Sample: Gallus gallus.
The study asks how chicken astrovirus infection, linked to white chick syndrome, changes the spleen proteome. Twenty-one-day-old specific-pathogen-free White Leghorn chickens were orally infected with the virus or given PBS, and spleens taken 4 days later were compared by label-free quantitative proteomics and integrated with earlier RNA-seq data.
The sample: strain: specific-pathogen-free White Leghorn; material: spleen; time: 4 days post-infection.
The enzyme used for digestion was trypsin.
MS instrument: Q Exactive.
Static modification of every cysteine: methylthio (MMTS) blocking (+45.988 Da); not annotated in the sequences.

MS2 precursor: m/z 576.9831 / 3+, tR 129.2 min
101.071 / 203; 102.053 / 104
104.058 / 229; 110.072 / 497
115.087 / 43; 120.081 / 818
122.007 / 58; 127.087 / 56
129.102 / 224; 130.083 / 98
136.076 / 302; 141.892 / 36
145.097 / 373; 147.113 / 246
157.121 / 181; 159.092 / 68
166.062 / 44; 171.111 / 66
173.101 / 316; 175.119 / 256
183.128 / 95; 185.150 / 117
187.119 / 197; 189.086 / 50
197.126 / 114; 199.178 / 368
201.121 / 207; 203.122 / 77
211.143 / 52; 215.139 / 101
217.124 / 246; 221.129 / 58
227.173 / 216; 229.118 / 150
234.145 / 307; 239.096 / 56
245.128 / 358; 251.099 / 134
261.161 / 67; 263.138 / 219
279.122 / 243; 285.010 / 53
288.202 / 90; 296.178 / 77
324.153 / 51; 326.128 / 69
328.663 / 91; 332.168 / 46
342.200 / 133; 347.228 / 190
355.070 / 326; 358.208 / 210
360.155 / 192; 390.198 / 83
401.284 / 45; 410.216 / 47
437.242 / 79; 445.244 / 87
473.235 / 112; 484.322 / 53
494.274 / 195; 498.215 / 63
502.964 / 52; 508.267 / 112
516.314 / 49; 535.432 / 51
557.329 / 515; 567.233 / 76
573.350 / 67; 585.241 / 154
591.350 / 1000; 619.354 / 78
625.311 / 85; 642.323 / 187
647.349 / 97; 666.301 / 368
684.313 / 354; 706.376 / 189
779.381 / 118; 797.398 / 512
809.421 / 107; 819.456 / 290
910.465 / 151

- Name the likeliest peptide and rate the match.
  TAGMHSVIILDPFISK
Match confidence: 0.99

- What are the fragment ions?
  imm. H	110.07
imm. F	120.08
y1-H2O	129.10
a2	145.10
y1	147.11
internal-LD	229.12
y2	234.15
internal-PF	245.13
internal-FI	261.16
y5(2+)	296.18
internal-GMH	326.13
internal-ILD	342.20
y3	347.23
internal-DPF	360.16
b8-H2O(2+)	390.20
internal-PFIS	445.24
internal-LDPF	473.24
b5	498.22
b6-H2O	567.23
b6	585.24
y5	591.35
b7-H2O	666.30
b7	684.31
y6	706.38
b8-H2O	779.38
b8	797.40
y7	819.46

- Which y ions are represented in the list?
  y1, y2, y3, y5, y6 and y7.

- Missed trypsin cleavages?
  No missed cleavages.